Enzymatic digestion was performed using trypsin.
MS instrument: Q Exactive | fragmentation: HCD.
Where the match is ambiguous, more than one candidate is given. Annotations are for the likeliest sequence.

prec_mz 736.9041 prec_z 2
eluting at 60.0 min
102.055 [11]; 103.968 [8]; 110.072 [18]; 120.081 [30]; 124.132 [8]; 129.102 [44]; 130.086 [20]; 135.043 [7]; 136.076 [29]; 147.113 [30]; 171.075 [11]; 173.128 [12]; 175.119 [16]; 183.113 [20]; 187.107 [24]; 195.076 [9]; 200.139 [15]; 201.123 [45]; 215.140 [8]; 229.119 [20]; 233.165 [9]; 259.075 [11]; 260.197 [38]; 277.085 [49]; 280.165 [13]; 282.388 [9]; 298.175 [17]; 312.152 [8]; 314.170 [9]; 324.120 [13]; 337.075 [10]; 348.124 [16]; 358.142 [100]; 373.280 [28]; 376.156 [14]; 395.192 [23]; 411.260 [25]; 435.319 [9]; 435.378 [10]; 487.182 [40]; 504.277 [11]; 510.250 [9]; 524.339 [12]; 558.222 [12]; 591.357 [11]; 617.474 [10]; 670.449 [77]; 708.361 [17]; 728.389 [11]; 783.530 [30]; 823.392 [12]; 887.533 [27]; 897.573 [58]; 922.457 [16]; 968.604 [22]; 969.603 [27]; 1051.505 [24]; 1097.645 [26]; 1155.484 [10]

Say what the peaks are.
a1 102.055, y1-H2O 129.102, y1-NH3 130.086, y1 147.113, a2 201.123, b2 229.119, int M(+15.99)E-H2O 259.075, y2 260.197, int M(+15.99)E 277.085, int LPS-H2O 280.165, int LPS 298.175, b3-CH4SO 312.152, int M(+15.99)EA 348.124, b3-H2O 358.142, y3 373.280, b3 376.156, int LPSI 411.260, b4-H2O 487.182, int PSILL 524.339, b5-H2O 558.222, y6 670.449, parent-NH3(2+) 728.389, y7 783.530, y8 897.573, y9 968.604, y9 13C 969.603, y10 1097.645

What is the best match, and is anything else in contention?
- EVM(+15.99)EANLPSILLK - very strong, 99%